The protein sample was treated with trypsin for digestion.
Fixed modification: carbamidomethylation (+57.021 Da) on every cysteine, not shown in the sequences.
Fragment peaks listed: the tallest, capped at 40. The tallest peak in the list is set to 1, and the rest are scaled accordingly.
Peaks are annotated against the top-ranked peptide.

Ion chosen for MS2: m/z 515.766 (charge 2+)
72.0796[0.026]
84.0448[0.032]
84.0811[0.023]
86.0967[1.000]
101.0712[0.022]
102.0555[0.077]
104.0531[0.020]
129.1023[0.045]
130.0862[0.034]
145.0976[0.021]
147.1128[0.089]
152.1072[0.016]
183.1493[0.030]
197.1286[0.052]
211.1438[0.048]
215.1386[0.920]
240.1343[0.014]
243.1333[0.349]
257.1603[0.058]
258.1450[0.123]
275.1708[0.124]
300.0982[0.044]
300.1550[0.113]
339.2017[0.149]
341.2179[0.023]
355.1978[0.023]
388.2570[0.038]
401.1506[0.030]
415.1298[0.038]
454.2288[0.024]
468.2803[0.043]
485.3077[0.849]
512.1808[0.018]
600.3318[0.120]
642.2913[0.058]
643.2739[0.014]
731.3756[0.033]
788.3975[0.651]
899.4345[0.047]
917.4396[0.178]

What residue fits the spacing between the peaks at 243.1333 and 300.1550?
They sit 57.0217 apart, and that matches glycine (G) (residue mass 57.0215).

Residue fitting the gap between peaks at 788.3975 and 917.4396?
The match is glutamate (E): gap 129.0421, residue mass 129.0426.

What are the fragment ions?
imm. E-H2O (84.0448), imm. K-NH3 (84.0811), imm. L/I (86.0967), imm. Q (101.0712), imm. E (102.0555), imm. M (104.0531), y(1)-H2O+ (129.1023), y(1)-NH3+ (130.0862), y(1)+ (147.1128), int(PL-CO) (183.1493), int(PL) (211.1438), a(2)+ (215.1386), b(2)+ (243.1333), y(2)-H2O+ (257.1603), y(2)-NH3+ (258.1450), y(2)+ (275.1708), b(3)+ (300.1550), int(PLQ) (339.2017), y(3)+ (388.2570), int(GMDP) (401.1506), int(DPLQ) (454.2288), y(4)-NH3+ (468.2803), y(4)+ (485.3077), y(5)+ (600.3318), b(6)+ (643.2739), y(6)+ (731.3756), y(7)+ (788.3975), y(8)-H2O+ (899.4345), y(8)+ (917.4396)

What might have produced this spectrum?
LEGMDPLQK
Match probability: 0.99
Runners-up: none found